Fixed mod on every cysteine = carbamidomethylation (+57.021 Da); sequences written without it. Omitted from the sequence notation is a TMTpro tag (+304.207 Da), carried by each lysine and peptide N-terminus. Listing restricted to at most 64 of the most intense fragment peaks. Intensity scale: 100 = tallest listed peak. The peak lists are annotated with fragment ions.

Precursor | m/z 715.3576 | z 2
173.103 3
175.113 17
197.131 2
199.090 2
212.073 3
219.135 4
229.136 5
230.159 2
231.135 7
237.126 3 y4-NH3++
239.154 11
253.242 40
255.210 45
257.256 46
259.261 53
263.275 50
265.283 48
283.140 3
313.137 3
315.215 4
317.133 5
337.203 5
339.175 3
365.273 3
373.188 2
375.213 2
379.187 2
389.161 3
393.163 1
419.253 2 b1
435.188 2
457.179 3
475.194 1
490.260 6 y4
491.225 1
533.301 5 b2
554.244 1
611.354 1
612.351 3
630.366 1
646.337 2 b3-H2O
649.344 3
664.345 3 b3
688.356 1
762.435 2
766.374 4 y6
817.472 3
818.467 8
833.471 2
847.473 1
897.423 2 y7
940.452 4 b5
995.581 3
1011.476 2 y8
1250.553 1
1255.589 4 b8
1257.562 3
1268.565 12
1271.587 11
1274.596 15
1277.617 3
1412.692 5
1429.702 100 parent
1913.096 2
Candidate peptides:
1) NNMFEISDR [90%]
Mods: only the fixed ones | Chemical formula: C54[13C]7H97N15[15N]2O20S | Theoretical neutral mass: 1428.6992 Da | Mass error: +1.0 ppm | Bond coverage: 5 of 8 | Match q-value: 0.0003 | Observed mass: 1428.701 Da | Residues whose order the peaks leave open: F4-E5, I6-D8
Probably mixed in: AASDIAM[+15.9949]TELPPTHPIR/3 at m/z 714.05, with b4 649.344, b5 762.435, y7 817.472, b6 833.471

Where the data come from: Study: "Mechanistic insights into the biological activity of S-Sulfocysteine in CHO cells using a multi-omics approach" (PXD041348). Source species: Cricetulus griseus. Sample conditions: run type: fraction series; strain: CHO-K1 GS; material: cells; extract: tryptic peptides, high pH reversed-phase fraction; fraction: fraction 2. For digestion, trypsin was used. For these measurements the instrument was timsTOF Pro.